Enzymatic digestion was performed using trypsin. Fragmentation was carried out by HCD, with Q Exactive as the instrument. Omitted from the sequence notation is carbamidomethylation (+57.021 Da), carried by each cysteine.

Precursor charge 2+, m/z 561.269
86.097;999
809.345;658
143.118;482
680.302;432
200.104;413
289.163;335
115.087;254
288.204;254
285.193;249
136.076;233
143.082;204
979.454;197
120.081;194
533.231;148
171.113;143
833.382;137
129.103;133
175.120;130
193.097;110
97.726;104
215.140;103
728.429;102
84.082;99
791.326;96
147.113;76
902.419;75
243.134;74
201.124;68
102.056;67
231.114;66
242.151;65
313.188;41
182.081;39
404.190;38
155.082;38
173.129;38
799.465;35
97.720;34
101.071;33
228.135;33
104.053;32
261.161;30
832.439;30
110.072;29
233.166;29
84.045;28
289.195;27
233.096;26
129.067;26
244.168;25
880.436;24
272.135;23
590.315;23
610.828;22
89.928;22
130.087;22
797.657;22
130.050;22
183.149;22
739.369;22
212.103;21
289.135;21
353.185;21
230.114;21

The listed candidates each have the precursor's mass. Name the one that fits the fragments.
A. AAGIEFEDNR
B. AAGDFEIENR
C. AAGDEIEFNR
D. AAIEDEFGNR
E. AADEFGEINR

Answer: A

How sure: 0.99
Fragment ions: 175.120 is y1 +R | 289.163 is y2 +N | 404.190 is y3 +D | 533.231 is y4 +E | 680.302 is y5 +F | 809.345 is y6 +E | 979.454 is y8 +GI | 143.082 is b2 +AA | 200.104 is b3 +G | 313.188 is b4 +I | 272.135 is y2-NH3 | 115.087 is a2 | 285.193 is a4 | 101.071 is internal AG-CO | 129.067 is internal AG | 143.118 is internal GI-CO | 171.113 is internal GI | 215.140 is internal IE-CO | 242.151 is internal AGI | 243.134 is internal IE | 84.045 is imm(E-H2O) | 86.097 is imm(L/I) | 102.056 is imm(E) | 120.081 is imm(F)